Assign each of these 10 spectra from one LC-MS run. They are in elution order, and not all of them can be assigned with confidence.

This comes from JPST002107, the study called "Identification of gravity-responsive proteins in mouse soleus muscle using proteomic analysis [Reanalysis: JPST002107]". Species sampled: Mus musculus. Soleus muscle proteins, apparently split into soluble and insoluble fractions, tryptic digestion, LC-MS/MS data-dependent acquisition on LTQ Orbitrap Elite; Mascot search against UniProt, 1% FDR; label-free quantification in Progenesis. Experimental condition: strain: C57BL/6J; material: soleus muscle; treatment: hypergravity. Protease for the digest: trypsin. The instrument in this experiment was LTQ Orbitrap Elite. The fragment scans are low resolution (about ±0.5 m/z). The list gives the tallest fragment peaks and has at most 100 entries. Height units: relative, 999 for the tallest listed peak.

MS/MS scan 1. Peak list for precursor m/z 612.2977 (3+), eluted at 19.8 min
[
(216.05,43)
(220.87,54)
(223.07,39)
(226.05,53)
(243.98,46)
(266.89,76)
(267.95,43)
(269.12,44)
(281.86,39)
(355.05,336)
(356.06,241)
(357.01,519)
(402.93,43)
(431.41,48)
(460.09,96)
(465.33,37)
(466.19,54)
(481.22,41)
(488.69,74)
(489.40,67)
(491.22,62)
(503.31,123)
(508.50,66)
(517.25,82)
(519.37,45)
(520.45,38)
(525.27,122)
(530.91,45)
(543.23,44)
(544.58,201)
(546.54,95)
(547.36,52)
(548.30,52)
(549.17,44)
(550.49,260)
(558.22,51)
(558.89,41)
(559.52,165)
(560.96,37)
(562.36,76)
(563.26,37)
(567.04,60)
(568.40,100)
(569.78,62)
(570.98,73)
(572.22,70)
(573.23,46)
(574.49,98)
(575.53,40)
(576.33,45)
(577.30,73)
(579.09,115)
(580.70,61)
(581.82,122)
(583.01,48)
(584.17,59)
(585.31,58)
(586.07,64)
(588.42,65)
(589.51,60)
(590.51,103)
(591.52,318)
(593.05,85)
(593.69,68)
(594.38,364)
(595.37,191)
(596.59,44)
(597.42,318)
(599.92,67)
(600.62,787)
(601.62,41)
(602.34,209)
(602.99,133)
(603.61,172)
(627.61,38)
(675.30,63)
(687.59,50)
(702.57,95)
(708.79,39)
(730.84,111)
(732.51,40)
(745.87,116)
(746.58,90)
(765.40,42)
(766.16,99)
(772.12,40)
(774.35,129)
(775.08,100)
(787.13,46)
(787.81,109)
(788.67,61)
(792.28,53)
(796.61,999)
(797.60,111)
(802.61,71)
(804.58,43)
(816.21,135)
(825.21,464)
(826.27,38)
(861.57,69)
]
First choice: GETSGRVDDNEE[Carbamidomethyl]TIKK
Probability correct: 30%
Other contenders: GETSGRVDDNEETIK[Carbamidomethyl]K (20%); GETSGRVDDNEETIKK[Carbamidomethyl] (10%); GETSGRVDD[Carbamidomethyl]NEETIKK (5%)
The doubt is over which residue is modified.
Fragment assignments (best match):
489.40 → y4
517.25 → y8++
550.49 → y14+++
588.42 → b6
702.57 → y11++
730.84 → y12++
774.35 → y13++
804.58 → y6
825.21 → y14++

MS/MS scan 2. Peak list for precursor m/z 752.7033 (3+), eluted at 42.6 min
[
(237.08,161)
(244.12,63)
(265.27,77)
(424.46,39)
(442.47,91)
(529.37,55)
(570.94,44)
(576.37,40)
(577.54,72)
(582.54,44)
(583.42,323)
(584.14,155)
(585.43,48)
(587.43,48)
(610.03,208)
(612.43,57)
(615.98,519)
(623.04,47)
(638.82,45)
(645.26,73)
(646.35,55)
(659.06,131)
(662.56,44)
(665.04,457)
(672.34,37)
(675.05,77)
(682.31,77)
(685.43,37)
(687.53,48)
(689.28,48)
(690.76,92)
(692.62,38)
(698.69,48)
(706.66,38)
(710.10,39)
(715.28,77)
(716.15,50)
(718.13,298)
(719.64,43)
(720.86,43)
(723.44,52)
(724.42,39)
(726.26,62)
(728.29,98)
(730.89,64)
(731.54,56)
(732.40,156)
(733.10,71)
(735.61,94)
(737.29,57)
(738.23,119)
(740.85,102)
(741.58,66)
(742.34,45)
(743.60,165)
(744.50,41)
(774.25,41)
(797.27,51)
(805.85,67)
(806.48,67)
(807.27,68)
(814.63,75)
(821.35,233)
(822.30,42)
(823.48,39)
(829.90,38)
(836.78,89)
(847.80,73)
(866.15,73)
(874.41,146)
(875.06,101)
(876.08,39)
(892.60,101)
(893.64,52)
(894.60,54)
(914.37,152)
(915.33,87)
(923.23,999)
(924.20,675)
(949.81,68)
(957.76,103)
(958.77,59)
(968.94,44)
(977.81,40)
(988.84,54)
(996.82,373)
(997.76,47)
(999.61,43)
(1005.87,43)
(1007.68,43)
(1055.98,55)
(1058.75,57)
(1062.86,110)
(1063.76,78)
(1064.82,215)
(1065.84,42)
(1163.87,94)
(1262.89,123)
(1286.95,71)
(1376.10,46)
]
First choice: TYFPHFDVSHGSAQVK[Carbamidomethyl]GHGK
Probability correct: 35%
Other contenders: TYFPHFDVSHGSAQVKGH[Carbamidomethyl]GK (30%)
The doubt is over which residue is modified.
Fragment assignments (best match):
237.08 → a2
583.42 → y5
615.98 → y17+++
665.04 → y18+++
675.05 → y13++
682.31 → y6
732.40 → y14++
874.41 → y16++
923.23 → y17++
996.82 → y18++

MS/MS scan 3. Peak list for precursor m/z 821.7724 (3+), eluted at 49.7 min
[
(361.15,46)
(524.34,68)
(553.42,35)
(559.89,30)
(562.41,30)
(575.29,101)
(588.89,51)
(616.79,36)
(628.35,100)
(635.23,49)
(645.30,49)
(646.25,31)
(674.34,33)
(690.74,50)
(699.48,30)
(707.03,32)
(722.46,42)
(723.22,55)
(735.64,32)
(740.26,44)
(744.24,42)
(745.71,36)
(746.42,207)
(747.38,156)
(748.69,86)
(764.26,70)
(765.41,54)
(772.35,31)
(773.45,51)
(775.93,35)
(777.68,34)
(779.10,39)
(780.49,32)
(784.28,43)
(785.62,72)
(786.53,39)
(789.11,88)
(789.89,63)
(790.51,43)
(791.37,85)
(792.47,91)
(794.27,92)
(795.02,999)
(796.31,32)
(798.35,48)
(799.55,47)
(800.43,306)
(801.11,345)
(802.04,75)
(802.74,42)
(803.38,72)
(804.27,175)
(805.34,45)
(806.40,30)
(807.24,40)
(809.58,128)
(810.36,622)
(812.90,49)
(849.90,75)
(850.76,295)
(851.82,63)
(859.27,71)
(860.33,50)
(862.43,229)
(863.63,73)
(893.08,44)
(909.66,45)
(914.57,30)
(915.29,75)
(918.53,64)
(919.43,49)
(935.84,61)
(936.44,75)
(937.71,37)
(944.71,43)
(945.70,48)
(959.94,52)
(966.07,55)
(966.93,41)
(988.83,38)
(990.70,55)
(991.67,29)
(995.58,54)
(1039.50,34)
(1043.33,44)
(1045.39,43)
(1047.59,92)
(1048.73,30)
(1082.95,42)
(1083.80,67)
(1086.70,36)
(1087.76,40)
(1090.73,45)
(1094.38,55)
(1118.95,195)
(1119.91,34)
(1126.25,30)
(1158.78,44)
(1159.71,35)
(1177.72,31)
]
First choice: no reliable match

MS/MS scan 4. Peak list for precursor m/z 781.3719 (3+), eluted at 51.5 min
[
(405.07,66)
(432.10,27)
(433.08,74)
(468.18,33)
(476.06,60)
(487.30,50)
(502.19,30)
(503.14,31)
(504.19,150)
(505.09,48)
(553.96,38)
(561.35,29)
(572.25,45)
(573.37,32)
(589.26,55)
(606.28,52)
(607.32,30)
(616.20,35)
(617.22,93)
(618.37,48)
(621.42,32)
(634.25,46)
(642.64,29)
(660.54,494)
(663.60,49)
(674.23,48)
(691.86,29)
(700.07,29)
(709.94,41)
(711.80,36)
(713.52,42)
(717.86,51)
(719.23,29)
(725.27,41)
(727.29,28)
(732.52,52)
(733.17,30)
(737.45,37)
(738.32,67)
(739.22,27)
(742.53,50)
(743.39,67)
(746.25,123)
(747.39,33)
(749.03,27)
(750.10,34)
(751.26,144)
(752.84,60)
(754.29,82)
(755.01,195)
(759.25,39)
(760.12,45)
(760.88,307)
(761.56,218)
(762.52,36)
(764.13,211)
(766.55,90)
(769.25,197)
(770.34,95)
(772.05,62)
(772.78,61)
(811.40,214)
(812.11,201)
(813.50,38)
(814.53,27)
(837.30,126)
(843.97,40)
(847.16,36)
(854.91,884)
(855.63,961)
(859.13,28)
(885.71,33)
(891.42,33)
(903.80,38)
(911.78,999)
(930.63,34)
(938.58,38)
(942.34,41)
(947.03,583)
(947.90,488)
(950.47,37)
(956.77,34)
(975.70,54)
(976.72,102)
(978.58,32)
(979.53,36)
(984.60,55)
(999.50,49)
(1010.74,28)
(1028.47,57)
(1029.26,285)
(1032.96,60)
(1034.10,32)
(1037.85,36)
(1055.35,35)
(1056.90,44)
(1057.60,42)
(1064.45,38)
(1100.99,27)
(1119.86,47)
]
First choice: NN[Deamidated]GYAISTPTSEQYRGDGIAAR
Probability correct: 85%
Modified residues: deamidation on N2; Protein match: 2-oxoisovalerate dehydrogenase subunit alpha, mitochondrial (Bckdha, P50136); Organism: Mus musculus; Stretches of unproven order: N1-Y4, P9-Q13, R15-D17, G18-R22
Fragment assignments:
487.30 → y5
504.19 → b5-NH3
505.09 → b5-NH3 isotope
617.22 → b6-NH3
634.25 → b6
760.88 → y14++
764.13 → b14++
811.40 → y15++
854.91 → y16++
911.78 → y17++
947.03 → y18++
978.58 → y9

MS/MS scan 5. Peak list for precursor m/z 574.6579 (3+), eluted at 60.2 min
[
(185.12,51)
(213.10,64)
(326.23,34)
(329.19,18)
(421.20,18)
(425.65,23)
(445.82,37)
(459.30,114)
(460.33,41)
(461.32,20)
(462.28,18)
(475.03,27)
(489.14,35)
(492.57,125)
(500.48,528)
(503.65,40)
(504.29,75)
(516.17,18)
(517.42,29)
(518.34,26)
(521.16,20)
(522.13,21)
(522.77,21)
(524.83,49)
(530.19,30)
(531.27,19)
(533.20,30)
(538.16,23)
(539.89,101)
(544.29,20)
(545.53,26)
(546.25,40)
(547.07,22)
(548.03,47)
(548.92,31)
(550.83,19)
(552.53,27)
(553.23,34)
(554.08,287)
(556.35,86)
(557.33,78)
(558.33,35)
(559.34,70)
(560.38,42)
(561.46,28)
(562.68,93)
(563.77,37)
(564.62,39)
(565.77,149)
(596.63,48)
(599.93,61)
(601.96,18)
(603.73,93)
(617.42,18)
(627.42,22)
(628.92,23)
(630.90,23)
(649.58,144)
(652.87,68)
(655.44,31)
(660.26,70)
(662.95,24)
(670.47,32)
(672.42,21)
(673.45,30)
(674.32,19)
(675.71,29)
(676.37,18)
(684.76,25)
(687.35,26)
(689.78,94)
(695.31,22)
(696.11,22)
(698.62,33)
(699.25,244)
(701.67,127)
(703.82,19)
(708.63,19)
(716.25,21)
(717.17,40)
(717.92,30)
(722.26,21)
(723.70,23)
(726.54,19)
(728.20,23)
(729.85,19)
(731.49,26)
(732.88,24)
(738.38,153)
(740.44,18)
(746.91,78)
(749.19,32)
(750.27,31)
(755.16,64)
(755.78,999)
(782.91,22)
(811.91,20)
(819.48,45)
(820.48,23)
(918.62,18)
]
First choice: VIIVVKD[Carbamidomethyl]GPGFYTTR
Probability correct: 20%
Other contenders: VIIVVK[Carbamidomethyl]DGPGFYTTR (15%)
The doubt is over which residue is modified.
Fragment assignments (best match):
213.10 → b2
326.23 → b3
649.58 → y11++
687.35 → y5
689.78 → y12-H2O++
699.25 → y12++
755.78 → y13++

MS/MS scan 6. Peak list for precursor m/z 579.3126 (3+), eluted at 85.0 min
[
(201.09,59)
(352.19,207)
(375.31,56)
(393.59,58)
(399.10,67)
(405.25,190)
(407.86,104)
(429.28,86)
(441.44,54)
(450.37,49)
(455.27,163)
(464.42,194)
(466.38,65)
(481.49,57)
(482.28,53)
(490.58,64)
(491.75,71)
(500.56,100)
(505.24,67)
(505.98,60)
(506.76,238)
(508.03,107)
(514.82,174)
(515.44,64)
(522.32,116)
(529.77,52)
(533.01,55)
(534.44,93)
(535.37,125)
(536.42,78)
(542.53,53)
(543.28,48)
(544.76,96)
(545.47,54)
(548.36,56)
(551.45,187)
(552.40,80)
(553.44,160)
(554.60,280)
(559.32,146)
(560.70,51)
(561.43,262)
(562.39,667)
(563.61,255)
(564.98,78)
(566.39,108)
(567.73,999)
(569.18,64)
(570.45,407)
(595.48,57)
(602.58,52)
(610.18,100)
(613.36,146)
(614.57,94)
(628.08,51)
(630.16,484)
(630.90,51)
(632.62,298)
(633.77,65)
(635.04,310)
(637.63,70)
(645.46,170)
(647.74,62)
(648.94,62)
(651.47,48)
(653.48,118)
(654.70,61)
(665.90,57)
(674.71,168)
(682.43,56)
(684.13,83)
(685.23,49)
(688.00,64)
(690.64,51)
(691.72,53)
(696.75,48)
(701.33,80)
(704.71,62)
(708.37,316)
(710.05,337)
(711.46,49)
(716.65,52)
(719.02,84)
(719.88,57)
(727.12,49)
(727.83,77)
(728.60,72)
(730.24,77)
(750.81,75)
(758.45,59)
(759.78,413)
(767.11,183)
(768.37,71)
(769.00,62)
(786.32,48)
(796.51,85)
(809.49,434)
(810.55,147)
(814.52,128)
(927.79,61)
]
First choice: LSVEALNSLTGEFK[Carbamyl]GK
Probability correct: 90%
Modified residues: carbamylation on K14; Protein match: Creatine kinase M-type (Ckm, P07310); Organism: Mus musculus; Stretches of unproven order: L1-S2, A5-L6, N7-S8, F13-K14, G15-K16
Fragment assignments:
201.09 → b2
405.25 → y7++
407.86 → b8++
429.28 → b4
455.27 → b9-H2O++
464.42 → b9++
514.82 → b10++
522.32 → y4
534.44 → b11-H2O++
562.39 → y10++
613.36 → b6
651.47 → y5
708.37 → y6
710.05 → y13-H2O++
719.02 → y13++
767.11 → b14++
809.49 → y7
810.55 → y7 isotope
814.52 → b8

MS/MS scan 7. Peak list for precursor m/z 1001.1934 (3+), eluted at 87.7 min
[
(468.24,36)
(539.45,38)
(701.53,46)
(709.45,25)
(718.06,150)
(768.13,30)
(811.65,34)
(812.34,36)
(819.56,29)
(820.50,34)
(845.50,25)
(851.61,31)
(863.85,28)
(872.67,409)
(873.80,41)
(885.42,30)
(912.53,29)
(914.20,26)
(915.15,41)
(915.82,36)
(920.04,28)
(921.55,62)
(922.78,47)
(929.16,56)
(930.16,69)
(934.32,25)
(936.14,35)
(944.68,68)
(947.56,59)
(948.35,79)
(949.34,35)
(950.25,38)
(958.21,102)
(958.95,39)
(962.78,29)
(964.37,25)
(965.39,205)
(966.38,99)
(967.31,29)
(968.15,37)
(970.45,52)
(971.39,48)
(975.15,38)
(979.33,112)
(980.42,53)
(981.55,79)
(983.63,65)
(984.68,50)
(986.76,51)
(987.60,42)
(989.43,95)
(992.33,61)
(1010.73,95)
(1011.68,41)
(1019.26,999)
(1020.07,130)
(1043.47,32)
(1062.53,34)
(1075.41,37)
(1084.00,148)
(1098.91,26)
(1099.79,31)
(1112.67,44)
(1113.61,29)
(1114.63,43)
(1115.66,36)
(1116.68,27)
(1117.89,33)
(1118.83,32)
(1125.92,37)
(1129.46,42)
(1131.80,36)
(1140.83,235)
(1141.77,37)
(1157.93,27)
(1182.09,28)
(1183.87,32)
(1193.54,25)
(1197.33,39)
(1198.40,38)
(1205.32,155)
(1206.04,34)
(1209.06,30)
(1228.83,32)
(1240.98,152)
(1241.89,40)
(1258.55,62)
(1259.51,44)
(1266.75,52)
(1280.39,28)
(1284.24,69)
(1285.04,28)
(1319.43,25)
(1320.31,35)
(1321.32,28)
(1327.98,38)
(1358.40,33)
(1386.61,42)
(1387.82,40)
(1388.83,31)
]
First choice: unknown

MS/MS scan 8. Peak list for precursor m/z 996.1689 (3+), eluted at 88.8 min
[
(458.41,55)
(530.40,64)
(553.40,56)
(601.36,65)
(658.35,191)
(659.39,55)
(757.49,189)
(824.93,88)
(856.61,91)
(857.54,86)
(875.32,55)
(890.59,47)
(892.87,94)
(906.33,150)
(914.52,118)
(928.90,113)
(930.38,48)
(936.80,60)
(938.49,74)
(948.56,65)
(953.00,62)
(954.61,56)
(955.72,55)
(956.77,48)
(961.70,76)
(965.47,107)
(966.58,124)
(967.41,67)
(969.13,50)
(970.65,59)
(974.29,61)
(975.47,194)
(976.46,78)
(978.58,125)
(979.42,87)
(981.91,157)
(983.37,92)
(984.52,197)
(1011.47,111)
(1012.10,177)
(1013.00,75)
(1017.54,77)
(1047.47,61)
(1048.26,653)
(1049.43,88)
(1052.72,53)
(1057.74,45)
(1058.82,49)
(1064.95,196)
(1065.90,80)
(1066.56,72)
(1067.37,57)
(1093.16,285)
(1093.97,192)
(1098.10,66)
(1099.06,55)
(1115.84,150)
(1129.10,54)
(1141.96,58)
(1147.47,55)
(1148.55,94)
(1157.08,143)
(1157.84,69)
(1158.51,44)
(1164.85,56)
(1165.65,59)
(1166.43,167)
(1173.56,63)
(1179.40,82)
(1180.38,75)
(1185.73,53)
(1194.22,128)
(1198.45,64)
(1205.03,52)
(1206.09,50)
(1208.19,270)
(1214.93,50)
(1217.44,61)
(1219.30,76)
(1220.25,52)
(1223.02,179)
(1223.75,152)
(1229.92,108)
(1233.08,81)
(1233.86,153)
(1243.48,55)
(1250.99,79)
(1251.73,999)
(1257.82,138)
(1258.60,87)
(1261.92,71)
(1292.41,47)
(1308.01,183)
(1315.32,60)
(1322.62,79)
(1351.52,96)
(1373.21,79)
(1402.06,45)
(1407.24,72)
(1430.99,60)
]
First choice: VSDAISTQYPVVDHEFD[Carbamidomethyl]AVVVGAGGAGLR
Probability correct: 10%
Other contenders: VSDAISTQYPVVDH[Carbamidomethyl]EFDAVVVGAGGAGLR (10%); VSDAISTQYPVVD[Carbamidomethyl]HEFDAVVVGAGGAGLR (5%); VSDAISTQYPVVDHE[Carbamidomethyl]FDAVVVGAGGAGLR (5%)
The doubt is over which residue is modified.
Fragment assignments (best match):
530.40 → y6
601.36 → y7
658.35 → y8
659.39 → y8 isotope
757.49 → y9
856.61 → y10
965.47 → b9
1011.47 → y20++
1093.16 → y21++
1115.84 → b20++
1157.08 → y22++
1257.82 → b24++
1308.01 → y25++

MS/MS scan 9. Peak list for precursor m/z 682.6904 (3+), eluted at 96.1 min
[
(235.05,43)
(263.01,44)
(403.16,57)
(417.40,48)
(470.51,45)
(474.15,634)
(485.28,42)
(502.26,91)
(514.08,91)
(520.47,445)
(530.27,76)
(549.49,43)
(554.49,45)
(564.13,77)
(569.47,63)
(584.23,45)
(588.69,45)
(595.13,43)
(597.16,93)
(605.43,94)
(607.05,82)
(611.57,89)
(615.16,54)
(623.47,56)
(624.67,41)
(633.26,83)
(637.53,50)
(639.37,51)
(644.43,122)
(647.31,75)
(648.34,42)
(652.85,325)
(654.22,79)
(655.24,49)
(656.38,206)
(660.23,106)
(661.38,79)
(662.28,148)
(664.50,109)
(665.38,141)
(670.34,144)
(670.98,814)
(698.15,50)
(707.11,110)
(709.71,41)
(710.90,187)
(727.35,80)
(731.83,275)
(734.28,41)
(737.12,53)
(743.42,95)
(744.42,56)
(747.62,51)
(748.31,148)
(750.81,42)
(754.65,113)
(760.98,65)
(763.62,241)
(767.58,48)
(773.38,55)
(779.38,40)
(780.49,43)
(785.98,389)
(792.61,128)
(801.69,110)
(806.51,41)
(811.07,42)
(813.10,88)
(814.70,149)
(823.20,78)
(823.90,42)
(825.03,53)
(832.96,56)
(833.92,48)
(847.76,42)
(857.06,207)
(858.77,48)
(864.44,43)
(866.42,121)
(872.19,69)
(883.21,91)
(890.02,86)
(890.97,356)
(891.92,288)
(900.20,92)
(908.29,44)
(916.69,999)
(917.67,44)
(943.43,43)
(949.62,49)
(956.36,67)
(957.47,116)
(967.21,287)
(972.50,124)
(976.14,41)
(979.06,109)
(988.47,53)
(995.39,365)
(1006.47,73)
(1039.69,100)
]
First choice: DFASVLTNASPQ[Deamidated]AVNLLER
Probability correct: 50%
Other contenders: DFASVLTNASPQAVNLLER as its M+1 isotope (35%); DFASVLTN[Deamidated]ASPQAVNLLER (5%)
Protein match: Mitogen-activated protein kinase 12 (Mapk12, O08911); Organism: Mus musculus
Fragment assignments (best match):
417.40 → y3
520.47 → b5
644.43 → y5
743.42 → y6
744.42 → y6 isotope
814.70 → y7
857.06 → y16++

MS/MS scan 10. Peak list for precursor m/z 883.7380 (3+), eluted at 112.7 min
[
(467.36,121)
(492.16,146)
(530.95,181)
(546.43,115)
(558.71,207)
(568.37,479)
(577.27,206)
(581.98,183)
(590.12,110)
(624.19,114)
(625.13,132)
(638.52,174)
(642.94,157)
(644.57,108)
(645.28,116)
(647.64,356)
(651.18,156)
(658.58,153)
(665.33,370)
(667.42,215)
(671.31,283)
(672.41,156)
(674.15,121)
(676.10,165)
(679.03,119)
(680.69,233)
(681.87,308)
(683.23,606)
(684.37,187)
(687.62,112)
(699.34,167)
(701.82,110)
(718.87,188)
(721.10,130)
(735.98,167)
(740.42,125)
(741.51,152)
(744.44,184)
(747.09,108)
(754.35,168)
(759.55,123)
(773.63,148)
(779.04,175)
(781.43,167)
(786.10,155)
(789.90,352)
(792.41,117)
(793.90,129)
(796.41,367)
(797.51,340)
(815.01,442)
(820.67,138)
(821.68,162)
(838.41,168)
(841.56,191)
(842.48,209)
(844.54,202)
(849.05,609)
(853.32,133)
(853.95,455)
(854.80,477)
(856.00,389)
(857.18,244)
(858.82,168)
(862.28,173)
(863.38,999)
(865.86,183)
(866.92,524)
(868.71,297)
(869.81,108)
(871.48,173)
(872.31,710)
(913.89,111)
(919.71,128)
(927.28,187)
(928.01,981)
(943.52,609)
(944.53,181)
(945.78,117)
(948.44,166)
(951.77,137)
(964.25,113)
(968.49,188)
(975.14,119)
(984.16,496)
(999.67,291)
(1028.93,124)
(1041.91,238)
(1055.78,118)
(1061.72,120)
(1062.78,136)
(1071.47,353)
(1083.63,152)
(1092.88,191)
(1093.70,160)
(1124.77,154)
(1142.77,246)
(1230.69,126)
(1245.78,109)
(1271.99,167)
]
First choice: [Carbamidomethyl]-ATAEQLKTVMDDFAQFLDTC[Carbamidomethyl]C[Carbamidomethyl]K
Probability correct: 30%
Other contenders: ATAE[Carbamidomethyl]QLKTVMDDFAQFLDTC[Carbamidomethyl]C[Carbamidomethyl]K (30%); ATAEQLK[Carbamidomethyl]TVMDDFAQFLDTC[Carbamidomethyl]C[Carbamidomethyl]K (5%)
The doubt is over which residue is modified.
Fragment assignments (best match):
467.36 → y3
568.37 → y4
671.31 → b6
672.41 → b6 isotope
683.23 → y5
684.37 → y5 isotope
789.90 → b14++
796.41 → y6
853.95 → b15++
943.52 → y7
944.53 → y7 isotope
984.16 → b17++
999.67 → b9
1071.47 → y8
1142.77 → y9
1245.78 → b11